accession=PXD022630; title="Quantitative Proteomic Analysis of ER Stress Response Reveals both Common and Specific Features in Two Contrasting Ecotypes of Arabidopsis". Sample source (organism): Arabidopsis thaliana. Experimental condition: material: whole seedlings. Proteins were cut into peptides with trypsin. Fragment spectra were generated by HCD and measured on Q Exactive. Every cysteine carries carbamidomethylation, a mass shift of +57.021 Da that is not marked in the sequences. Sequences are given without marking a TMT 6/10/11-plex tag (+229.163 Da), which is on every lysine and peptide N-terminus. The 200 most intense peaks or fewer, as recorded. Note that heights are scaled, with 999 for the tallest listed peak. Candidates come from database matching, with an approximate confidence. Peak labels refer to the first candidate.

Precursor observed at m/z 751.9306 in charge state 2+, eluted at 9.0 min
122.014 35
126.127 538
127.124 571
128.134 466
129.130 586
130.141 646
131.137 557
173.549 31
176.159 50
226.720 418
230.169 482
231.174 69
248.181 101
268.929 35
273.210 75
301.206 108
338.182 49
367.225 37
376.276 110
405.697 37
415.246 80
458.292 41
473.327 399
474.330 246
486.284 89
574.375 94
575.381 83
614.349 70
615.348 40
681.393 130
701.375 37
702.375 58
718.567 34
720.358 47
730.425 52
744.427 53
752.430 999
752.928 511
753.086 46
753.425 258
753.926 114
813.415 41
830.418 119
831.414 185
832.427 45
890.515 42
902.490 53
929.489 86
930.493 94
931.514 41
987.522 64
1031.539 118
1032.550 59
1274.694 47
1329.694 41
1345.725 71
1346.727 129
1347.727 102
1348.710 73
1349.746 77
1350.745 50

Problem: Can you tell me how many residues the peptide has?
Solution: 10 amino acid residues.

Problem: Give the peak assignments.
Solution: y1 at 376.276, y2 at 473.327, y3 at 574.375, b1 at 301.206, b2 at 415.246, b3 at 486.284, b4 at 614.349, b5 at 701.375, b6 at 830.418, b7 at 929.489, a1 at 273.210, a3 at 458.292, intact tag at 230.169, reporter at 126.127, reporter at 127.124, reporter at 128.134, reporter at 129.130, reporter at 130.141, reporter at 131.137, intact tag 13C at 231.174, y2 13C at 474.330, b4 13C at 615.348, b7 13C at 930.493

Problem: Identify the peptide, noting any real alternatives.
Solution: ANAQSEVTPK
Confidence in the match: 99%

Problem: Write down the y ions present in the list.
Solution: y1, y2 and y3.

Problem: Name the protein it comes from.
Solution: Glutamate decarboxylase (AT9943_LOCUS11328, A0A7G2ER20), residues 490 to 499 (not unique: other genes encoding it, 3).

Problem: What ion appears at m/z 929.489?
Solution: m/z 929.489 represents b7, namely the first 7 residues (ANAQSEV), charge 1+.

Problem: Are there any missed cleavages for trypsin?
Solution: Zero missed sites.